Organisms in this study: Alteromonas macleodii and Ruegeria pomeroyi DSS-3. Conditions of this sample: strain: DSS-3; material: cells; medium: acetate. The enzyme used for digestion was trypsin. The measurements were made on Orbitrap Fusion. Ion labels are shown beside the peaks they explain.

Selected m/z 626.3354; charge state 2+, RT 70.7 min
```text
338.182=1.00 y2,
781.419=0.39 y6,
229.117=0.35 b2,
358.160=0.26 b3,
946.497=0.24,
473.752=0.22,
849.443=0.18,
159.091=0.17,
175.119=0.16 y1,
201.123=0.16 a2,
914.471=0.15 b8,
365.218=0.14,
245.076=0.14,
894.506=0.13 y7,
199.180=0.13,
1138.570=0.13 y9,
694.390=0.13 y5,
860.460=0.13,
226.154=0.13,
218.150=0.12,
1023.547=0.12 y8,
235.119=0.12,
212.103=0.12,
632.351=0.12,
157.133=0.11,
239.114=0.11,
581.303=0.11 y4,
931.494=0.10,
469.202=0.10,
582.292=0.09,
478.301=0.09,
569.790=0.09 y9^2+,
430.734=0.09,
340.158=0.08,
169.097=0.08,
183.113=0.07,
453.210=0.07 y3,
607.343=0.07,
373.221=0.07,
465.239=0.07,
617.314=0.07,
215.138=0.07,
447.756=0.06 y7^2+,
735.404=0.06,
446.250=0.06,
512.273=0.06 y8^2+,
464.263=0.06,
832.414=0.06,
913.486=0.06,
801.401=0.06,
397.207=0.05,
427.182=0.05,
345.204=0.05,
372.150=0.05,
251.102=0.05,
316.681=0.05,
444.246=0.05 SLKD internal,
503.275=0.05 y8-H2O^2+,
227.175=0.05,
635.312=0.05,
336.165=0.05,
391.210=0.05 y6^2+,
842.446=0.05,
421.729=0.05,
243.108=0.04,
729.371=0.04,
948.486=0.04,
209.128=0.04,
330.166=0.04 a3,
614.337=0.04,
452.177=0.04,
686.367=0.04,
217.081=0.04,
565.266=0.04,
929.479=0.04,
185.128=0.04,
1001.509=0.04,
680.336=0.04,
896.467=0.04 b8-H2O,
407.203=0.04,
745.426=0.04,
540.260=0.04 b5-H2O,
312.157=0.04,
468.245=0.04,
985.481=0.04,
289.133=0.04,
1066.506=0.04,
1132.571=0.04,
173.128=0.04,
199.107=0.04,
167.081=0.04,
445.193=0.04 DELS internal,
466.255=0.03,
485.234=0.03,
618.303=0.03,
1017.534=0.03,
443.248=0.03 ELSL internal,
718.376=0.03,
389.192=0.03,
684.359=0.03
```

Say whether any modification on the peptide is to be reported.
Nope.

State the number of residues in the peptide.
A total of 10 residues.

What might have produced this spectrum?
IDELSLKDYR
Estimated confidence: probable, 90%
Next best: none found
Looks chimeric with: KPHTPALDAPNQELFAK, 3+, precursor 626.33. Ions: 218.150 y2, 226.154 b2, 365.218 y3, 464.263 b4, 478.301 y4, 607.343 y5, 632.351 b6, 735.404 y6, 849.443 y7, 860.460 b8, 931.494 b9, 946.497 y8, 1017.534 y9